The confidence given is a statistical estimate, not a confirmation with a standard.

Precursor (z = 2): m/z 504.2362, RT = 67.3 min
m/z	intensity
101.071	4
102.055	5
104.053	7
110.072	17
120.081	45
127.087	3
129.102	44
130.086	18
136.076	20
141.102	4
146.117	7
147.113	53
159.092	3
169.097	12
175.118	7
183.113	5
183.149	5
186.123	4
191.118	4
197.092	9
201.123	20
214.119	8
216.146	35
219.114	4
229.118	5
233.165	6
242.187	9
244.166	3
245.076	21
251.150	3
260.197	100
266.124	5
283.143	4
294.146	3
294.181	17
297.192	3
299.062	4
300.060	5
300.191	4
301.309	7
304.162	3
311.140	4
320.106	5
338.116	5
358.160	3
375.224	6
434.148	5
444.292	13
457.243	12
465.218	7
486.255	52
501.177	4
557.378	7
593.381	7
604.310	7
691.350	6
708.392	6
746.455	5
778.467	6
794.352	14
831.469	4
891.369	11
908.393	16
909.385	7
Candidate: VNCSFYFK [confident, 99%]
Modified residues: none; Calculated monoisotopic mass: 1006.4582 Da; Error: -0.4 ppm; Backbone bonds with an ion: 7 of 7; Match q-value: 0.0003; Residues the ladder does not order: none
What each peak is:
101.071	4	?
102.055	5	?
104.053	7	?
110.072	17	?
120.081	45	immonium F
127.087	3	?
129.102	44	y1-H2O
130.086	18	y1-NH3
136.076	20	immonium Y
141.102	4	?
146.117	7	?
147.113	53	y1
159.092	3	?
169.097	12	?
175.118	7	?
183.113	5	?
183.149	5	?
186.123	4	a2
191.118	4	?
197.092	9	b2-NH3
201.123	20	?
214.119	8	b2
216.146	35	?
219.114	4	?
229.118	5	?
233.165	6	?
242.187	9	?
244.166	3	?
245.076	21	?
251.150	3	?
260.197	100	?
266.124	5	?
283.143	4	?
294.146	3	y4-NH3^2
294.181	17	y2
297.192	3	?
299.062	4	?
300.060	5	?
300.191	4	?
301.309	7	?
304.162	3	?
311.140	4	?
320.106	5	internal CSF-H2O
338.116	5	internal CSF
358.160	3	?
375.224	6	?
434.148	5	?
444.292	13	?
457.243	12	y3
465.218	7	?
486.255	52	?
501.177	4	internal CSFY
557.378	7	?
593.381	7	?
604.310	7	y4
691.350	6	y5
708.392	6	?
746.455	5	?
778.467	6	?
794.352	14	y6
831.469	4	?
891.369	11	y7-NH3
908.393	16	y7
909.385	7	?

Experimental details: Taxonomy: Mus musculus. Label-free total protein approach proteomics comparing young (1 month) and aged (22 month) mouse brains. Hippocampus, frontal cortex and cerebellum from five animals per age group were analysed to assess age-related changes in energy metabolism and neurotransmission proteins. Recorded for this sample: strain: C57BL/10J; extract: SDS lysate, MED FASP LysC and trypsin digest. The peptides come from proteins digested with trypsin. Fragment spectra were generated by HCD and measured on Q Exactive HF.